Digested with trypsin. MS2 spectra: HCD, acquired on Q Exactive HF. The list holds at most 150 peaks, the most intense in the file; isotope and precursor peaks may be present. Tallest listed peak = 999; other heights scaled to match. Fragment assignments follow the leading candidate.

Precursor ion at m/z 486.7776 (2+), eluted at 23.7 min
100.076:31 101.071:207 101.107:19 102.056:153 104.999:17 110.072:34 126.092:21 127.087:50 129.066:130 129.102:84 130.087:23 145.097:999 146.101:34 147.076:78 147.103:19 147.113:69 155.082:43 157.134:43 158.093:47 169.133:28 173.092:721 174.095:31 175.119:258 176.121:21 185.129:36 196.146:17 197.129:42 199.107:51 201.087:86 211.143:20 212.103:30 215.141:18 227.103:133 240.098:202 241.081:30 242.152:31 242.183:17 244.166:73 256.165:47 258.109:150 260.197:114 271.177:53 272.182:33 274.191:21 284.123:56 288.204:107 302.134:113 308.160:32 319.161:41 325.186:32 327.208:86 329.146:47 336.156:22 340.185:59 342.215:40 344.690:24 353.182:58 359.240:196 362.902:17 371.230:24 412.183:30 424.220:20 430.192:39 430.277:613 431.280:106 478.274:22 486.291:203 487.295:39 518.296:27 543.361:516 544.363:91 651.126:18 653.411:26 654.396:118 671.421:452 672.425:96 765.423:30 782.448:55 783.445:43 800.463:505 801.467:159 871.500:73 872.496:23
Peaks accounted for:
175.119 → y1
288.204 → y2
359.240 → y3
430.277 → y4
543.361 → y5
671.421 → y6
800.463 → y7
871.500 → y8
173.092 → b2
302.134 → b3
430.192 → b4
158.093 → y1-NH3
271.177 → y2-NH3
342.215 → y3-NH3
654.396 → y6-NH3
782.448 → y7-H2O
155.082 → b2-H2O
284.123 → b3-H2O
412.183 → b4-H2O
145.097 → a2
157.134 → internal IA-CO
185.129 → internal IA
201.087 → internal AE
240.098 → internal EQ-H2O
242.152 → internal QI
256.165 → internal IAA
258.109 → internal EQ
329.146 → internal AEQ
101.071 → immonium Q
102.056 → immonium E
146.101 → a2 iso1
174.095 → b2 iso1
176.121 → y1 iso1
431.280 → y4 iso1
544.363 → y5 iso1
672.425 → y6 iso1
783.445 → y7-H2O iso1
801.467 → y7 iso1
872.496 → y8 iso1
Matches: {"TAEQIAALR": 0.99}
Mods: none
Molecular formula: C41H73N13O14
Monoisotopic mass: 971.5400 Da
Intensity explained: 77%
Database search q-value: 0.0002
Measured neutral mass: 971.541 Da
Order not fixed by the main ion series: none